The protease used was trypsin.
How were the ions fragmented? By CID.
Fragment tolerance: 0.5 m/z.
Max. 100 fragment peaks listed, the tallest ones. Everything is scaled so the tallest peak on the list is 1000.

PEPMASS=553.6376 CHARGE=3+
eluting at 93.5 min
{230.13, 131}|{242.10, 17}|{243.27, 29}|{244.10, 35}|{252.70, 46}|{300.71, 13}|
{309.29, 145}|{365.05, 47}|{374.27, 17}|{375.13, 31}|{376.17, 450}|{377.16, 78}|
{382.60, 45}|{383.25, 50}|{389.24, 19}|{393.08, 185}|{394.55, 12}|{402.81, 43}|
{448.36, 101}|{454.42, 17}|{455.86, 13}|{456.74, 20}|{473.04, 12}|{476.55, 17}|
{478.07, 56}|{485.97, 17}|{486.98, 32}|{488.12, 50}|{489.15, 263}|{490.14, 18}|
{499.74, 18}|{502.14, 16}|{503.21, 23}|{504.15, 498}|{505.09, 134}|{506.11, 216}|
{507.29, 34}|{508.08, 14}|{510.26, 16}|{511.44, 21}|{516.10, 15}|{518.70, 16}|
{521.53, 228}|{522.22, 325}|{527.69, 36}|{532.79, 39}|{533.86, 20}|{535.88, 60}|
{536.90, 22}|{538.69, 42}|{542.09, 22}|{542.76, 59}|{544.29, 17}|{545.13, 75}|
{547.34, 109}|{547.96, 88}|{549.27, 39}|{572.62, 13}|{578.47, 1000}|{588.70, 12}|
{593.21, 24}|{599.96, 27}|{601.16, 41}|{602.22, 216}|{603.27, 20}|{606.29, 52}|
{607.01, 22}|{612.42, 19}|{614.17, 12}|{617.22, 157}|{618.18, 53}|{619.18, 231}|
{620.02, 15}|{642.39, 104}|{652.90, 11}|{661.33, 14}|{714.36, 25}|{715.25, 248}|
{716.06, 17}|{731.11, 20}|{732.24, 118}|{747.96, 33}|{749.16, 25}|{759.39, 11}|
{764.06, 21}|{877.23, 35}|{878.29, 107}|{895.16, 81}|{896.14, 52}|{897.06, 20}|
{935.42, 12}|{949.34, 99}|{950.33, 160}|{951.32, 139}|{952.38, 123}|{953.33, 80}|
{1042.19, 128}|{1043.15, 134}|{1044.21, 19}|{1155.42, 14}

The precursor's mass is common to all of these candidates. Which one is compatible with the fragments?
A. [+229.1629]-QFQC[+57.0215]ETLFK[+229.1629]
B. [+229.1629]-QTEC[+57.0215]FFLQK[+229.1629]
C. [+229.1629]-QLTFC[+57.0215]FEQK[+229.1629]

B = [+229.1629]-QTEC[+57.0215]FFLQK[+229.1629]. Matching the b and y ions to the spectrum gives 2 for A, 15 for B and 6 for C.

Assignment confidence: firm
Annotated peaks: 578.47 -> b7++; 504.15 -> y2; 376.17 -> y1; 522.22 -> b6++; 617.22 -> y3; 309.29 -> y3++; 505.09 -> y2 M+1; 230.13 -> b2++; 1042.19 -> b6; 642.39 -> b8++ or y8-H2O++; 448.36 -> b5++; 895.16 -> b5; 377.16 -> y1 M+1; 618.18 -> y3 M+1; 896.14 -> b5 M+1; 252.70 -> y2++; 382.60 -> y4++; 877.23 -> b5-H2O